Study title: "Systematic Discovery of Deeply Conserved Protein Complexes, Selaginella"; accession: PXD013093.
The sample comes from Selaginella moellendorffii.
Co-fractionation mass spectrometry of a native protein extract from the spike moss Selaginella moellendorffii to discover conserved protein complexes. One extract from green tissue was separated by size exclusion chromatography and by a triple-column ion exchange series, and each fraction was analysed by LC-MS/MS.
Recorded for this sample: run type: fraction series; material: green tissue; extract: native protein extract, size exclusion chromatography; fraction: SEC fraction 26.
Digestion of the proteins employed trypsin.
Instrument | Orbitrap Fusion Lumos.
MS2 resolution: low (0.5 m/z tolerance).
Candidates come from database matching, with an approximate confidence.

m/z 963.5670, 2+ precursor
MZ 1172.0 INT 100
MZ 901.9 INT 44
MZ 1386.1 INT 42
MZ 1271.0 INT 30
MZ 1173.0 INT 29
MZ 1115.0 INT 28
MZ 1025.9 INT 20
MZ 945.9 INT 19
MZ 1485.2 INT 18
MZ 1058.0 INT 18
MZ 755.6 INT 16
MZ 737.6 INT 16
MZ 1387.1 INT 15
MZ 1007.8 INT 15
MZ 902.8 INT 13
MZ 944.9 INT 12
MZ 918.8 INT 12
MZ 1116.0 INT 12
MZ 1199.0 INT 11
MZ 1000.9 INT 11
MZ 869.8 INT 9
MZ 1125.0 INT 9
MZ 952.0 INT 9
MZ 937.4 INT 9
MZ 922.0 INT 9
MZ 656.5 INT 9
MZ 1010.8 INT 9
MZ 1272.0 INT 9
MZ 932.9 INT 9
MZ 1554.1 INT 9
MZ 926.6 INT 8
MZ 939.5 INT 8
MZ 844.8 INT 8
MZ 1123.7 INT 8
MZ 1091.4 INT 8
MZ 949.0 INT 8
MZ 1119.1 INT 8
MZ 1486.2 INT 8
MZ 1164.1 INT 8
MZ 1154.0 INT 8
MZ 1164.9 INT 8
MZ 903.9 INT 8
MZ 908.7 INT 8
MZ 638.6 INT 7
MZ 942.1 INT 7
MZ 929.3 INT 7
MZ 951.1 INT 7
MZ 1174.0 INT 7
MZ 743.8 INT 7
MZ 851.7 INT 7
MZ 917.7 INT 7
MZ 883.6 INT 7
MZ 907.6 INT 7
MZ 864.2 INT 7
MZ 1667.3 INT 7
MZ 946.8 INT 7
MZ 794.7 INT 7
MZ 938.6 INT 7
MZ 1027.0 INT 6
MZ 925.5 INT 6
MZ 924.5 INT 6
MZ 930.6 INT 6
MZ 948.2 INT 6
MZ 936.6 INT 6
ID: GIGTLVDVGGGVGTSLAVILK (99%)
Mods: none
Molecular formula: C86H152N22O27
Error: -0.1 ppm
Matched intensity: 65%
Bonds covered: 12 of 20
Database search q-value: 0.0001
Measured neutral mass: 1925.119 Da
Order not fixed by the main ion series: G1-L5, S15-V18, L20-K21
Interpreted peaks:
638.6: b7-H2O
656.5: b7
737.6: b8-H2O
743.8: y7
755.6: b8
794.7: b9-H2O
844.8: y8
851.7: b10-H2O
869.8: b10
901.9: y9
902.8: y9 iso1
908.7: b11-H2O
1000.9: y10
1007.8: b12-H2O
1025.9: b12
1027.0: b12 iso1
1058.0: y11
1115.0: y12
1116.0: y12 iso1
1154.0: y13-H2O
1172.0: y13
1173.0: y13 iso1
1271.0: y14
1272.0: y14 iso1
1386.1: y15
1387.1: y15 iso1
1485.2: y16
1486.2: y16 iso1
1554.1: b18
1667.3: b19